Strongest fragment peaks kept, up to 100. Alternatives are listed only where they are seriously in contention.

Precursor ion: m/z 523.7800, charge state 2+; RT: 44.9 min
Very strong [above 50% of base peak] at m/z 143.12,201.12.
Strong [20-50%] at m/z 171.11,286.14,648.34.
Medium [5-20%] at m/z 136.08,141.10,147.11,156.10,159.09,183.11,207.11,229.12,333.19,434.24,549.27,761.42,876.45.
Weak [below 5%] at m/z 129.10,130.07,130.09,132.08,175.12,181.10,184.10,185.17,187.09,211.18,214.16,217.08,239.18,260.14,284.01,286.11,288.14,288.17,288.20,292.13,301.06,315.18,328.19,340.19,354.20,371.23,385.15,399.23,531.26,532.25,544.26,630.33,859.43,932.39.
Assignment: GLDLVDTWK (99%)
Mods: none; Molecular formula: C48H75N11O15; Precursor error: +1.0 ppm; Bond coverage: 7 of 8; Protein: Alkaline phosphatase, tissue-nonspecific isozyme (ALPL, P05186); Measured neutral mass: 1045.545 Da; Order not shown by the fragments: G1-L2
Fragment assignments:
147.11,y1
333.19,y2
434.24,y3
549.27,y4
648.34,y5
761.42,y6
876.45,y7
171.11,b2
286.14,b3
399.23,b4
129.10,y1-H2O
130.09,y1-NH3
315.18,y2-H2O
531.26,y4-H2O
630.33,y5-H2O
859.43,y7-NH3
143.12,a2
371.23,a4
201.12,int. LD-CO
217.08,int. DT
229.12,int. LD
260.14,int. TW-CO
288.14,int. TW
328.19,int. DLV
159.09,immonium W

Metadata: The material is from Homo sapiens. The fragmentation method was HCD.